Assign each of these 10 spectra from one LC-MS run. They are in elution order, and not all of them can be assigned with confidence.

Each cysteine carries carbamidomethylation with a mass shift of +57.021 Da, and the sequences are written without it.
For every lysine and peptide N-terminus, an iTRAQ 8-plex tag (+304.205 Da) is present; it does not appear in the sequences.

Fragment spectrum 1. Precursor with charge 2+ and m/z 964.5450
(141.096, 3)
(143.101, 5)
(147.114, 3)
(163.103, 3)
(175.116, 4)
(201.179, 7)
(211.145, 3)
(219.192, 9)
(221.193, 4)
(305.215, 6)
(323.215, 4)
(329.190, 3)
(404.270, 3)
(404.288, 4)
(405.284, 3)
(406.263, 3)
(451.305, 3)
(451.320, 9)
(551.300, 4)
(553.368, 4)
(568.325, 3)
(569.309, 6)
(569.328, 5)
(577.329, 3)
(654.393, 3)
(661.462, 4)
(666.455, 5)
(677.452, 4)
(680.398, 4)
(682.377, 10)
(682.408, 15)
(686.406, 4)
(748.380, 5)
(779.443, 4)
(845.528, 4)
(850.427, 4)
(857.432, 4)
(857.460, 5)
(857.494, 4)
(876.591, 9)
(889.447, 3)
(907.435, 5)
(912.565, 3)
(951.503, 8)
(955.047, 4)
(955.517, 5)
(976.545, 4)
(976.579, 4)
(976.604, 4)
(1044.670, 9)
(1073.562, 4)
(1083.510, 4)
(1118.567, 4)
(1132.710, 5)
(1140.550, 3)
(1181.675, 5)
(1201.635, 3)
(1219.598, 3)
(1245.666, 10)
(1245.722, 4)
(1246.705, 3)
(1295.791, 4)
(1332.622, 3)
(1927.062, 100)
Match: TYLPGDM[Oxidation]PAPLK via the M+1 peak - 40% / TYLPGDMPAP[Oxidation]LK via the M+1 peak - 30% / TYLPGDMP[Oxidation]APLK via the M+1 peak - 25%
Fragment annotation (first sequence):
ion	m/z
tag ion	305.215
b(1)	406.263
y(1)	451.320
b(2)	569.328
y(3)	661.462
b(3)	682.408
b(6)	951.503
precursor-18^2	955.047
precursor-17^2	955.517
y(6)	976.579
y(9)	1245.666

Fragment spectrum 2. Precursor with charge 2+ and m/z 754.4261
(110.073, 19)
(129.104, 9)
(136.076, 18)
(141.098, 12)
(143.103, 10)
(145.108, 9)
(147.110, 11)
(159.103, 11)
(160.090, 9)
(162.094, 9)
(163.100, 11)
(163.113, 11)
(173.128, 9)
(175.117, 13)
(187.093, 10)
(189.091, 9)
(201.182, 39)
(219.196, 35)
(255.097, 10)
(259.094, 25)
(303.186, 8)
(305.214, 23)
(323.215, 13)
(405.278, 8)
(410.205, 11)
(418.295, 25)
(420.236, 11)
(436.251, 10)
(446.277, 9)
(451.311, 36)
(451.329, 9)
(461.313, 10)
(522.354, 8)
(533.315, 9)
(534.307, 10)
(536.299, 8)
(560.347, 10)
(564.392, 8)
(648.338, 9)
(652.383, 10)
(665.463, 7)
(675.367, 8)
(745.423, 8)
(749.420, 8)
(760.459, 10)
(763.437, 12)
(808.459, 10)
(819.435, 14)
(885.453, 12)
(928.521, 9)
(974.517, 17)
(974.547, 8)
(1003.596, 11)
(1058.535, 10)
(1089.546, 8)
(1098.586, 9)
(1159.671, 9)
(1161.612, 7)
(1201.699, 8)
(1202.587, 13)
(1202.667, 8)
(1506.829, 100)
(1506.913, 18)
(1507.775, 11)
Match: IDINVSDALSR via the M+1 peak - 80% / something else - 20%
Fragment annotation:
ion	m/z
y(1)	175.117
b(1)	418.295
y(4)	446.277
b(2)	533.315
y(6)	648.338
precursor-17^2	745.423
b(4)	760.459
b(6)-18	928.521
y(9)	974.517
y(10)	1089.546
precursor	1506.829

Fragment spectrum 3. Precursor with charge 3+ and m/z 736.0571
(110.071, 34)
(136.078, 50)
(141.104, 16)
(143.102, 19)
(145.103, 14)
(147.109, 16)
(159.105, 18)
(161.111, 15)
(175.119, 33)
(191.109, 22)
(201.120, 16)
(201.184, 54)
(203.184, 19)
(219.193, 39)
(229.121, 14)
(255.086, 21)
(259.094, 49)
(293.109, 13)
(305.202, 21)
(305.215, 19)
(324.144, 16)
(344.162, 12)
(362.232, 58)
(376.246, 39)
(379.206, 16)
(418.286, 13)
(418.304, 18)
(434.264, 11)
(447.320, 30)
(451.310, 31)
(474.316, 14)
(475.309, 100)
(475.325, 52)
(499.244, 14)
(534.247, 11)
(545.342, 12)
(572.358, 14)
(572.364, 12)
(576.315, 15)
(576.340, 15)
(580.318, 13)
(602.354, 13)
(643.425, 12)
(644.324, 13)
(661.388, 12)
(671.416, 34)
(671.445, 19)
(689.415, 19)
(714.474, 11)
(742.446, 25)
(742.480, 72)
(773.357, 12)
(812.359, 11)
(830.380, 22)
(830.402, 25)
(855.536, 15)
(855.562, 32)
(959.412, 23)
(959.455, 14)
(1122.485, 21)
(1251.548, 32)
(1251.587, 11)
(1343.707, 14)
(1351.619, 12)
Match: GLPVALVEYEGEQHGFR via the M+1 peak - 99%
Formula: C93[13C]7H153N26[15N]O29 | Order not shown by the fragments: Y9-E10, Q13-H14, G15-F16
Fragment annotation:
ion	m/z
imm. H	110.071
imm. Y	136.078
y(1)	175.119
b(1)	362.232
y(3)	379.206
a(2)	447.320
b(2)	475.325
y(4)-17	499.244
b(3)	572.364
y(5)	644.324
b(4)	671.445
b(5)	742.480
y(6)	773.357
y(7)	830.380
b(6)	855.562
y(9)	1122.485
y(10)	1251.548

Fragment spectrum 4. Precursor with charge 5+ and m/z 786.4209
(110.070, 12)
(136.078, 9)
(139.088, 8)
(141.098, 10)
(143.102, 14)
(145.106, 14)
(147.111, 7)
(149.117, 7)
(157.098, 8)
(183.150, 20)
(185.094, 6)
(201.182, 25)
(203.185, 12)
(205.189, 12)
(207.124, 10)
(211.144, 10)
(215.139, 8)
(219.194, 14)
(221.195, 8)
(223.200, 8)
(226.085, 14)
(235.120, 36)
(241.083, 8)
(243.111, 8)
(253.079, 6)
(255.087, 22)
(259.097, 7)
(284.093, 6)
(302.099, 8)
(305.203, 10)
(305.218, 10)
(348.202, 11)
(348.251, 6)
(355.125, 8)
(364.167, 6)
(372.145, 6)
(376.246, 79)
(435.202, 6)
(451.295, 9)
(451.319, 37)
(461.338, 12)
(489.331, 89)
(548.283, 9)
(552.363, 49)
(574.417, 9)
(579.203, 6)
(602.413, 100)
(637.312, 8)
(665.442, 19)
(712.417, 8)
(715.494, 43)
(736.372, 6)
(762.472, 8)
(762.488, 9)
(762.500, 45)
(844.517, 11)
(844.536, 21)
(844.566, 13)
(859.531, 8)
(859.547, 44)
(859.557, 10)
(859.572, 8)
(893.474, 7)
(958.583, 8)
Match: AILLENQEQN[Deamidated]GETTLAEPHIMTGVSSPPLTK - 65% / AILLENQEQNGETTLAEPHIMTGVSSPPLTK via the M+1 peak - 20% / something else - 15%
Fragment annotation (first sequence):
ion	m/z
imm. H	110.070
internal GV	157.098
internal PL	211.144
internal TL	215.139
internal N[Deamidated]GE	302.099
internal PHI	348.202
a(1)	348.251
b(1)	376.246
y(1)	451.319
a(2)	461.338
b(2)	489.331
y(2)	552.363
a(3)	574.417
b(3)	602.413
internal PHIMTG	637.312
y(3)	665.442
b(4)	715.494
y(4)	762.500
b(5)	844.536
y(5)	859.557
b(6)	958.583

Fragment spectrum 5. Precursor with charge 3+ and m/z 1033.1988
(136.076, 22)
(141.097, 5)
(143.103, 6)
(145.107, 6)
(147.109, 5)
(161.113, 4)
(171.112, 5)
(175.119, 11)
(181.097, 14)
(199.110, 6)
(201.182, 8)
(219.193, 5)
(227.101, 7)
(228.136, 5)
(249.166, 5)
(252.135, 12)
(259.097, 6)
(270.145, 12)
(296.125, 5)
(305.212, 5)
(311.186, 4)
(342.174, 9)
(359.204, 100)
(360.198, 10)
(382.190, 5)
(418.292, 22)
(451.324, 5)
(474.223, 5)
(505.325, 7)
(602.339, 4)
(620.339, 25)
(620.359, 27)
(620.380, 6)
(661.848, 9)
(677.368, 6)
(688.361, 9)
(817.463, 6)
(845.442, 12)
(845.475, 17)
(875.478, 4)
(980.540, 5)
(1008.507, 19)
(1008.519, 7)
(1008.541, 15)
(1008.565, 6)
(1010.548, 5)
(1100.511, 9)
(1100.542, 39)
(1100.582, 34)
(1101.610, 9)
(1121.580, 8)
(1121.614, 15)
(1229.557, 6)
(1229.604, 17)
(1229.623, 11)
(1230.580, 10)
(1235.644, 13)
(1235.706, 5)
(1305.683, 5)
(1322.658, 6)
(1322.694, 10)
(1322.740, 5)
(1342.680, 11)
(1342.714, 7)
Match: LSN[Deamidated]GPAYLNSPTAYIEPESVTLDPSR via the M+1 peak - 90%
Formula: C130[13C]7H214N33[15N]O47 | Order not shown by the fragments: P5-A6, P11-Y14, P17-V20, T21-L22, P24-S25
Fragment annotation:
ion	m/z
imm. Y	136.076
y(1)	175.119
internal EP	227.101
internal LN	228.136
internal PTA-18	252.135
internal PTA	270.145
tag ion	305.212
y(3)-17	342.174
y(3)	359.204
b(1)	418.292
y(4)	474.223
b(2)	505.325
b(3)-18	602.339
b(3)	620.359
b(4)	677.368
y(6)	688.361
b(6)	845.475
a(7)	980.540
b(7)	1008.541
y(10)	1100.542
b(8)	1121.614
y(11)	1229.604
y(23)-17^2	1230.580
b(9)	1235.644
b(10)-17	1305.683
b(10)	1322.694
y(12)	1342.680

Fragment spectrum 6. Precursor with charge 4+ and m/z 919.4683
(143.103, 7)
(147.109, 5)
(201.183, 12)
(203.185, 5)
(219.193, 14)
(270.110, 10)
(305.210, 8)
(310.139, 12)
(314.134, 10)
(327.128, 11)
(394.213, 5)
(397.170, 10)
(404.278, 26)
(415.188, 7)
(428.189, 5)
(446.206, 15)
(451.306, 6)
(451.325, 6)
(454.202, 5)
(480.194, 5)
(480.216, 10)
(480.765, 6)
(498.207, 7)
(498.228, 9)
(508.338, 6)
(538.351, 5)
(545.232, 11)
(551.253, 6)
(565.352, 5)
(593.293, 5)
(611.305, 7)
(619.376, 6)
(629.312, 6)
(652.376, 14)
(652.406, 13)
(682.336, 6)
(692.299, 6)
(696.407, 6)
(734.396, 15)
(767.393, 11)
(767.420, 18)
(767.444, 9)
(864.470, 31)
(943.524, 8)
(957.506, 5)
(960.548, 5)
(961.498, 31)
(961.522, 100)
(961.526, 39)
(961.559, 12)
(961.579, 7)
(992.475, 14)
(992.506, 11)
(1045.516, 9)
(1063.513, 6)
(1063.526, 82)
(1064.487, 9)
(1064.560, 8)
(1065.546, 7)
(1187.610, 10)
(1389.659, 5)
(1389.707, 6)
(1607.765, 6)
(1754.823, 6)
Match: VSQN[Deamidated]GSNAPGDGFAFFIAPTDTTIPPN[Deamidated]SGGK - 85% / something else - 15%
Formula: C149[13C]14H248N40[15N]2O54 | Order not shown by the fragments: S2-Q3, G5-N7, P9-G12, F13-A14, F16-I24, N27-S28
Fragment annotation:
ion	m/z
internal PGD	270.110
tag ion	305.210
internal PPN[Deamidated]	310.139
internal PTD	314.134
internal PGDG	327.128
internal PPN[Deamidated]S	397.170
b(1)	404.278
y(1)	451.325
y(2)	508.338
internal PGDGFA	545.232
y(3)	565.352
b(3)	619.376
internal PTDTTI	629.312
b(4)	734.396
y(5)	767.420
y(6)	864.470
y(7)-18	943.524
y(7)	961.526
b(7)	992.506
b(8)-18	1045.516
b(8)	1063.526
b(12)	1389.659
b(14)	1607.765
b(15)	1754.823

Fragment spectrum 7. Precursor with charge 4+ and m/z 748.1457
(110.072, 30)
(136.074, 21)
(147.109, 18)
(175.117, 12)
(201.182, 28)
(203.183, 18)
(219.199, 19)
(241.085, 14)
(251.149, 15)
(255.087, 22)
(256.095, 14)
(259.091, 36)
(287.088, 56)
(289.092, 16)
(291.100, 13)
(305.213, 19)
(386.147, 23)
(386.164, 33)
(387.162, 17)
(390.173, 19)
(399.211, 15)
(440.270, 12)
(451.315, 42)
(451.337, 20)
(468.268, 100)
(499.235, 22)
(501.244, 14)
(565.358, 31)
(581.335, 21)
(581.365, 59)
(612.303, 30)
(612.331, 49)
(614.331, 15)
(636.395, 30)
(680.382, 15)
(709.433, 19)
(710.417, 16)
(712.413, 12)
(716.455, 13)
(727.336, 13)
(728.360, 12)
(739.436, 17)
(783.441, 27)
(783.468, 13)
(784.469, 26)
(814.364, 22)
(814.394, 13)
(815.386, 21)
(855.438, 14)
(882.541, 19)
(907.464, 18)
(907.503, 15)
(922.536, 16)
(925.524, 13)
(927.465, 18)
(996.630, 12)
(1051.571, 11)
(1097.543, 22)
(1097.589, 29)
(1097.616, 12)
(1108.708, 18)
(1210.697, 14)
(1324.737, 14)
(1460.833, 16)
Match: YIQESFAN[Deamidated]GTLHLIGLLSDGGVHSR - 50% / YIQESFANGTLHLIGLLSDGGVHSR via the M+1 peak - 15% / something else - 35%
Fragment annotation (first sequence):
ion	m/z
imm. H	110.072
imm. Y	136.074
y(1)	175.117
tag ion	305.213
y(3)	399.211
b(1)	468.268
b(2)	581.365
y(6)	612.331
b(3)	709.433
y(7)	727.336
y(8)	814.394
y(9)	927.465
y(11)	1097.589

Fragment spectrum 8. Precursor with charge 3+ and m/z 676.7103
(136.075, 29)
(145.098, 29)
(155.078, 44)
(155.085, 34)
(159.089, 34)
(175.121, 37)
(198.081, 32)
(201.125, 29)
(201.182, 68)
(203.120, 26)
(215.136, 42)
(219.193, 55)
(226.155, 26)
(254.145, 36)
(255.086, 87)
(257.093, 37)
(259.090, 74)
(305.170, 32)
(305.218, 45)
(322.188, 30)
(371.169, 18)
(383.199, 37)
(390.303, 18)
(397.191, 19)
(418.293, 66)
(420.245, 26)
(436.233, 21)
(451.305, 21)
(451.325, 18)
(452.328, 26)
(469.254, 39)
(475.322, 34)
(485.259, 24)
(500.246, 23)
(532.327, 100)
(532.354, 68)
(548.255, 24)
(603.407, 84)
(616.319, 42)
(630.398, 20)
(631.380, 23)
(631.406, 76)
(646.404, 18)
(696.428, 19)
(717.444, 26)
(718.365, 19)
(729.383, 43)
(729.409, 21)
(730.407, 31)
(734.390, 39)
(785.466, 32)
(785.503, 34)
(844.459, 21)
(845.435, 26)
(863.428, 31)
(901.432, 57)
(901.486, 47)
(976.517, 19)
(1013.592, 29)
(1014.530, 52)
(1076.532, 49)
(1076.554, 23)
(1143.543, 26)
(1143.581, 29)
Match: IGGVPGVEIGDIFFFR via the M+1 peak - 99%
Formula: C90[13C]7H147N22[15N]O24 | Order not shown by the fragments: G3-V4, P5-V7, I9-D11
Fragment annotation:
ion	m/z
y(1)	175.121
y(2)	322.188
a(1)	390.303
b(1)	418.293
y(3)	469.254
b(2)	475.322
y(4)	616.319
b(4)	631.406
y(5)	729.409
y(5) 13C	730.407
b(8)	1013.592
y(8)	1014.530
y(9)	1143.581

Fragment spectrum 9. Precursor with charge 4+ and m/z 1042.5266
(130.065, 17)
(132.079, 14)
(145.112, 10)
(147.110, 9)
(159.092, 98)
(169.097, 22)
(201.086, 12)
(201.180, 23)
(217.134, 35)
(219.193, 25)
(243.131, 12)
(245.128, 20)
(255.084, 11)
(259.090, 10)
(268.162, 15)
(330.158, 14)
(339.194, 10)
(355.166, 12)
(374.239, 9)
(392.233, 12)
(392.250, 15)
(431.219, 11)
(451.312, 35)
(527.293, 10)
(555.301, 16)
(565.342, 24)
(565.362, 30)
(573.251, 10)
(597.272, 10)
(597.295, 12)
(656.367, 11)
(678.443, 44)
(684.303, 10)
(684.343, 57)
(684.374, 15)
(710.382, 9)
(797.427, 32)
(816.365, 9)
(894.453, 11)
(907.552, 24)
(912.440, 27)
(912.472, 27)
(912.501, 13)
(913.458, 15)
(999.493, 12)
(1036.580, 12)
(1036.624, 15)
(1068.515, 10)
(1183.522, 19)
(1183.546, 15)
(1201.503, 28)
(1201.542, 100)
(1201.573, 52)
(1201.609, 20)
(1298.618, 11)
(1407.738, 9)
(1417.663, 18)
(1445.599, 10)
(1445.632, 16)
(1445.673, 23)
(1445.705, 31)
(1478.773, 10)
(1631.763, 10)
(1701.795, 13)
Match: SYELDSSDPFWAAN[Deamidated]GSLEFPAVAEEIETQLNK - 50% / SYELDSSDPFWAANGSLEFPAVAEEIETQLNK via the M+1 peak - 40%
Fragment annotation (first sequence):
ion	m/z
imm. W	159.092
internal PA	169.097
internal AE	201.086
internal PF-28	217.134
internal EL	243.131
internal PF	245.128
internal EE	259.090
internal PAV	268.162
b(1)	392.250
y(1)	451.312
b(2)	555.301
y(2)	565.362
a(3)	656.367
y(3)	678.443
b(3)	684.343
b(4)	797.427
b(5)-18	894.453
y(5)	907.552
b(5)	912.472
b(6)	999.493
y(6)	1036.580
b(7)-18	1068.515
b(8)-18	1183.546
b(8)	1201.542
b(9)	1298.618
y(9)	1407.738
b(10)	1445.673
y(10)	1478.773
b(11)	1631.763

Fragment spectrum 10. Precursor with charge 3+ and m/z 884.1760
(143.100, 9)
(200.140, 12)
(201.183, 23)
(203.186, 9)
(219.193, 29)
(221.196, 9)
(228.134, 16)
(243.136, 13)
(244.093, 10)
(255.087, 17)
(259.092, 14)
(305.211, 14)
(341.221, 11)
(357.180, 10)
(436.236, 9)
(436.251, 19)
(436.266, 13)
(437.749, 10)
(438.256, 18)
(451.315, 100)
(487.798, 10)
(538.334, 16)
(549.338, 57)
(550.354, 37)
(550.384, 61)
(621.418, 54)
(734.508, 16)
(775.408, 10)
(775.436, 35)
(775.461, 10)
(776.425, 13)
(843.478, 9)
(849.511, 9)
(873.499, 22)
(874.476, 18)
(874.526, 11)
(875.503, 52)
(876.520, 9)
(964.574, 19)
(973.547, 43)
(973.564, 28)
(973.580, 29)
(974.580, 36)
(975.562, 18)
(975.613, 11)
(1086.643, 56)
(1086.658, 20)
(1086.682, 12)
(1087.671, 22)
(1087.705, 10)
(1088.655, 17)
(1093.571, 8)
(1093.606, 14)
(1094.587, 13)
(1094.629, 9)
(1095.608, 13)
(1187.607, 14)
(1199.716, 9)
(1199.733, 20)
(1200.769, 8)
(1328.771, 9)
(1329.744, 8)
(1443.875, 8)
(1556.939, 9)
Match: MLPEVVLLENIEDDLAVK via the M+2 peak - 85% / MLPEVVLLEN[Deamidated]IEDDLAVK via the M+1 peak - 10%
Formula: C105[13C]14H202N26[15N]2O36S | Order not shown by the fragments: P3-E4, N10-I11
Fragment annotation (first sequence):
ion	m/z
tag ion	305.211
b(1)	436.251
y(1)	451.315
b(2)	549.338
y(2)	550.384
y(3)	621.418
y(4)	734.508
b(4)	775.436
y(6)	964.574
b(6)	973.564
b(7)	1086.658
y(7)	1093.606
b(8)	1199.733
b(9)	1328.771

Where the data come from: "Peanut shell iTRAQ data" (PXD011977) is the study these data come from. The specimen is from Arachis hypogaea. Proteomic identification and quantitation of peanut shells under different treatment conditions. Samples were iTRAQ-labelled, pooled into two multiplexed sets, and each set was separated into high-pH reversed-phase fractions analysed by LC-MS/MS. Protein cleavage by trypsin. Data acquired on TripleTOF 5600.